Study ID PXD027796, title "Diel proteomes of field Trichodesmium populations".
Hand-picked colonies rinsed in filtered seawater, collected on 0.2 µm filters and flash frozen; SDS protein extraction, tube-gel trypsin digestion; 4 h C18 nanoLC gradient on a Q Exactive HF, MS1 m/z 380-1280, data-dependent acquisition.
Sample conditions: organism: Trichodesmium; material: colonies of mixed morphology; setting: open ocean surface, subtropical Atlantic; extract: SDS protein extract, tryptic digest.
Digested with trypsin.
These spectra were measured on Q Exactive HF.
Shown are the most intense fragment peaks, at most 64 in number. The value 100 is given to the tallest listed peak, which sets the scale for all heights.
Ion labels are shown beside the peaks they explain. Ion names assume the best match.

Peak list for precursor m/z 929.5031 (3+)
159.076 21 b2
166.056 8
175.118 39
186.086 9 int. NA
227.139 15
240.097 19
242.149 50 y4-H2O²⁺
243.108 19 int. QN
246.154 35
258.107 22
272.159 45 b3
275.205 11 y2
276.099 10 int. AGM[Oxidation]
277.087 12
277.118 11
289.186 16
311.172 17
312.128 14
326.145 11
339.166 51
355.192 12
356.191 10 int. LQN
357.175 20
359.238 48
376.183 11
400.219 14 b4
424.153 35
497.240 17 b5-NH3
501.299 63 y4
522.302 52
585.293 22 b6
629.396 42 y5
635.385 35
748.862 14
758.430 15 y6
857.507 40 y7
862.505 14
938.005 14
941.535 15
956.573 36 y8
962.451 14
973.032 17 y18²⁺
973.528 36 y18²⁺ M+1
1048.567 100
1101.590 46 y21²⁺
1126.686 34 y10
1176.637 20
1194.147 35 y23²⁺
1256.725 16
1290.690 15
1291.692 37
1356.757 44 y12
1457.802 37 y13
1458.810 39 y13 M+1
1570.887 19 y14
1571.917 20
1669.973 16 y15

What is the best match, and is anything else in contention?
SALQNAGSIAGM[Oxidation]VLTTEAVVVEKPEKK (99%)
Likely co-fragmented peptide: EQVFEM[Oxidation]PTGGAAIM[Oxidation]NQGENLLYLAR, 3+, precursor 928.78. Ions: 175.118: y1, 246.154: y2, 258.107: b2, 357.175: b3, 359.238: y3, 522.302: y4, 635.385: y5, 862.505: y7, 1048.567: y9, 1176.637: y10